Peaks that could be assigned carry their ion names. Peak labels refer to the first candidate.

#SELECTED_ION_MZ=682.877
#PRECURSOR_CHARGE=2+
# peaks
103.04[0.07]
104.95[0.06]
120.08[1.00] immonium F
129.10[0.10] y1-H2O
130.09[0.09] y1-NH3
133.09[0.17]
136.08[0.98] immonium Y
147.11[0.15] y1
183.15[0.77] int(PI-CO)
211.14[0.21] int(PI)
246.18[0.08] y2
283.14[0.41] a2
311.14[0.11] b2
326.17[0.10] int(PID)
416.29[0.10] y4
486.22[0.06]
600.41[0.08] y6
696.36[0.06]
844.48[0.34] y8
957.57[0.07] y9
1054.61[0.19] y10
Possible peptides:
#1 FYPIDEALGLVK (confidence 0.99)
Formula: C66H101N13O18; Explained intensity: 92%; Cleavages seen: 7 of 11; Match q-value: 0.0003; Source protein: Large ribosomal subunit protein uL1 (rplA, Q0K603); Species: Cupriavidus necator; Observed mass: 1363.739 Da

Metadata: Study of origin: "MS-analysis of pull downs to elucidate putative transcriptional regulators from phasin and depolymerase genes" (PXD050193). The sample analysed here came from Cupriavidus necator H16. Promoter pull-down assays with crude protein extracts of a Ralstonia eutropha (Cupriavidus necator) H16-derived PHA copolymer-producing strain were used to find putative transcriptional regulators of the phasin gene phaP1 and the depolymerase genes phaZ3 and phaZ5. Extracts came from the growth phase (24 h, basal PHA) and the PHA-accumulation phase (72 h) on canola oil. Recorded for this sample: strain: Re2058/pCB113 (derived from H16); material: promoter pull-down eluate from crude protein extract; medium: mineral salts medium with canola oil and urea; treatment: promoter DNA pull-down. Cleaved with trypsin. Data acquired on Q Exactive HF. Fragment peaks have been charge-reduced to 1+ wherever their charge could be determined.